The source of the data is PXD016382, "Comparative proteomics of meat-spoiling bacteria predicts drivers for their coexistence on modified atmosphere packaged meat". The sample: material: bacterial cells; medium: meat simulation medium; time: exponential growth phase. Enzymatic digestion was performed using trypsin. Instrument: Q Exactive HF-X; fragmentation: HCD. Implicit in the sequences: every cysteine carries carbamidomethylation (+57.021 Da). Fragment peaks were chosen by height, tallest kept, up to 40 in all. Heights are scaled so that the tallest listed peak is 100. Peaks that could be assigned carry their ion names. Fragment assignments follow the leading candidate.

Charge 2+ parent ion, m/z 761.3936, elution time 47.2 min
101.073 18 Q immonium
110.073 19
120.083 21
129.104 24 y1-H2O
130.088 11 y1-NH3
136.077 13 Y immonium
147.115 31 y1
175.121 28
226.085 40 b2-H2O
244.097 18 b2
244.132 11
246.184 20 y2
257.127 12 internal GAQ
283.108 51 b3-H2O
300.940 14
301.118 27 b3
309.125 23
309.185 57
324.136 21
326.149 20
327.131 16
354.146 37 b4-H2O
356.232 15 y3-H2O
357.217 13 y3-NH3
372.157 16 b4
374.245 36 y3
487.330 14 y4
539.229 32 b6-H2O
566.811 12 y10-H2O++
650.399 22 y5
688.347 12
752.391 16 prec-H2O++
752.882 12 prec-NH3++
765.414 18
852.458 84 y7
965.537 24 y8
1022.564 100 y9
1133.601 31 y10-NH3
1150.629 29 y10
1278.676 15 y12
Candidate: ENGAQGLSDYIQVK [confident, 99%]
Modifications: none | Matched intensity: 75% | Backbone bonds with an ion: 11 of 13 | Measured neutral mass: 1520.773 Da | Order not fixed by the main ion series: E1-N2, S8-D9